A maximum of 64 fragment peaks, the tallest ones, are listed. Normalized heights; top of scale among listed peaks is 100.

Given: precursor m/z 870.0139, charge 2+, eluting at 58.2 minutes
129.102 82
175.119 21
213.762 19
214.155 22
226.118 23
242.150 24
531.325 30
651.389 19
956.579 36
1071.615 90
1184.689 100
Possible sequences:
1. QLANKLDAQLIVVGTR, 0.90
Modifications: none; Molecular formula: C76H135N23O23; Calculated monoisotopic mass: 1738.0101 Da; Precursor mass error: +1.8 ppm; Explained intensity: 73%
Ions assigned: y11 = 1184.689; y10 = 1071.615; y9 = 956.579; y5 = 531.325; b2 = 242.150; a2 = 214.155; y1 = 175.119; b6-NH3 = 651.389

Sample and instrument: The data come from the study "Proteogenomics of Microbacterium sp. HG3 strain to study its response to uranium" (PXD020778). The sample was taken from Microbacterium sp. Conditions of this sample: strain: HG3. Cleaved with trypsin. Spectrometer: Q Exactive HF.